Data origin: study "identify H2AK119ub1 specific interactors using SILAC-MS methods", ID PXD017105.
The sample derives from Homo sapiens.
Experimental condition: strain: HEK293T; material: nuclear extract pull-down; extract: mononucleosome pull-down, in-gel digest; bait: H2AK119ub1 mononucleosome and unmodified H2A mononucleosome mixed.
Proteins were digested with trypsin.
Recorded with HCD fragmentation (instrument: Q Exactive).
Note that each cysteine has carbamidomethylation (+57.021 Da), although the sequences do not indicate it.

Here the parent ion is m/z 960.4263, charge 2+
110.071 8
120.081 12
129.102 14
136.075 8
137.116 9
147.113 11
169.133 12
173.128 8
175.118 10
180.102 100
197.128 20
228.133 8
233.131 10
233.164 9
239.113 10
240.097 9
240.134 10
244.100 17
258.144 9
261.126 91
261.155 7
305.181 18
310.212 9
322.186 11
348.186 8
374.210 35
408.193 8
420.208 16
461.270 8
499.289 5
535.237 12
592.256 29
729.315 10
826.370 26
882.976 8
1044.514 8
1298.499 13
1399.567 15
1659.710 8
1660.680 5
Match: IM(+15.99)LFTNEDNPHGN(+0.98)DSAK
Confidence: 0.99
Also possible: nothing close
PTMs: oxidation on M2 and deamidation on N13
Elemental formula: C80H122N22O31S
Mass error: +0.7 ppm
Bonds covered: 10 of 16
Protein: X-ray repair cross-complementing protein 6 (XRCC6, P12956)
Residues the ladder does not order: I1-M2, T5-N9, S15-A16
Fragment annotation: b2 = 261.126, b3 = 374.210, y6 = 592.256, y8 = 826.370, b2-CH4SO = 197.128, y3 = 305.181, y4 = 420.208, y13 = 1399.567, y1-H2O = 129.102, y5 = 535.237, F immonium = 120.081, y1 = 147.113, y7 = 729.315, a2 = 233.131, b3-CH4SO = 310.212, int M(+15.99)LF = 408.193, H immonium = 110.071, y15 = 1659.710